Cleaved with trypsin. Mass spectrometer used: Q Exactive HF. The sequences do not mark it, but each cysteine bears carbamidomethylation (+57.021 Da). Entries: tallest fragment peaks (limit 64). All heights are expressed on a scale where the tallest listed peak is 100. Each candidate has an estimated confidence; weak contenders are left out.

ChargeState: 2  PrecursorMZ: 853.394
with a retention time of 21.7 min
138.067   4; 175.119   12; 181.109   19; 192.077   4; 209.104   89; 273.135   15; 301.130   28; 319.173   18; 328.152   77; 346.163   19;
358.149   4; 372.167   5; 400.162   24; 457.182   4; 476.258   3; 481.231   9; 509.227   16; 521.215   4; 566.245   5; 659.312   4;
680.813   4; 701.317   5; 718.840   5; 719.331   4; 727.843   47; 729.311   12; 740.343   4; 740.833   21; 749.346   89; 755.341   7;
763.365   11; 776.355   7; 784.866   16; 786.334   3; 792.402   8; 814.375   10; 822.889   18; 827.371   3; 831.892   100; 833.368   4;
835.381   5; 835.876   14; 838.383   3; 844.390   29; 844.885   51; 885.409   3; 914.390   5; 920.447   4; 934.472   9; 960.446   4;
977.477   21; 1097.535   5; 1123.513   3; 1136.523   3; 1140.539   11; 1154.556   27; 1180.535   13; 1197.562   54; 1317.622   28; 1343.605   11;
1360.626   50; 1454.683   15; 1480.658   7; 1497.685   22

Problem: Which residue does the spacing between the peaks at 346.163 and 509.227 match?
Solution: Gap 163.064: tyrosine (Y), residue mass 163.063.

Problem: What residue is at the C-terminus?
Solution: It is arginine (R).

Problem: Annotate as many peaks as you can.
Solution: 175.12 [y1+ +R], 319.17 [y3+ +GS], 476.26 [y4+ +R(+0.98)], 792.40 [y7+ +STQ], 920.45 [y8+ +Q], 977.48 [y9+ +G], 1140.54 [y10+ +Y], 1197.56 [y11+ +G], 1360.63 [y12+ +Y], 680.81 [y12++], 1497.69 [y13+ +H], 749.35 [y13++], 784.87 [y14++ +A], 209.10 [b2+ +HA], 346.16 [b3+ +H], 509.23 [b4+ +Y], 566.25 [b5+ +G], 729.31 [b6+ +Y], 786.33 [b7+ +G], 914.39 [b8+ +Q], 960.45 [y9-NH3+], 1123.51 [y10-NH3+], 1180.54 [y11-NH3+], 1343.61 [y12-NH3+], 1480.66 [y13-NH3+], 740.34 [y13-H2O++], 740.83 [y13-NH3++], 776.36 [y14-NH3++], 328.15 [b3-H2O+], 181.11 [a2+], 481.23 [a4+], 701.32 [a6+], 844.39 [precursor-H2O++], 844.89 [precursor-NH3++], 273.14 [int(HY-CO)], 301.13 [int(HY)], 358.15 [int(HYG)], 372.17 [int(AHY)], 521.22 [int(HYGY)]

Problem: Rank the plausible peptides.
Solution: HAHYGYGQSTQR(+0.98)GSR, probability 0.85

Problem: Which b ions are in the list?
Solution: b2, b3, b4, b5, b6, b7 and b8.